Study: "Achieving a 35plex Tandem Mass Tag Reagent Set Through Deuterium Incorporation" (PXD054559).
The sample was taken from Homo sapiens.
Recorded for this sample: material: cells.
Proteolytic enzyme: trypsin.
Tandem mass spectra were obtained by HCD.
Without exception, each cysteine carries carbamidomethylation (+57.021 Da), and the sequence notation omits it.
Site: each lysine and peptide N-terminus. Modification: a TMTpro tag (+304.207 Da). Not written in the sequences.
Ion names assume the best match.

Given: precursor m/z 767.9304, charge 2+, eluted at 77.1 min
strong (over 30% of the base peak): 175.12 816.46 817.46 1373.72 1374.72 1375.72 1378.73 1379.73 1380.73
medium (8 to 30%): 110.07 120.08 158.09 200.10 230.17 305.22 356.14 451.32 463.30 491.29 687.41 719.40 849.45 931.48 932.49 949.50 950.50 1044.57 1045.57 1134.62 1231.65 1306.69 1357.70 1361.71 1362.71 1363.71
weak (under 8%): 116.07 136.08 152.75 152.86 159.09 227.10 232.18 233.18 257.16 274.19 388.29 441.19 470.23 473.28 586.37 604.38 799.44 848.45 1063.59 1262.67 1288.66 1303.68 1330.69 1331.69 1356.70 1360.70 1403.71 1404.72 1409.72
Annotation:
175.12: y1
274.19: y2
473.28: y4
586.37: y5
687.41: y6
816.46: y7
931.48: y8
1044.57: y9
491.29: b1
604.38: b2
719.40: b3
848.45: b4
949.50: b5
158.09: y1-NH3
257.16: y2-NH3
463.30: a1
159.09: Imm-W
305.22: cleaved tag
Candidate: WLDETLAQVR (prob. 0.99)
Modifications: only the fixed ones; Formula: C63[13C]7H112N16[15N]2O20; Calculated monoisotopic mass: 1533.8476 Da; Error: -0.9 ppm; Backbone bonds with an ion: 8 of 9; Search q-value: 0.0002; Protein match: Kelch-like protein 8 (KLHL8, Q9P2G9); Measured neutral mass: 1533.846 Da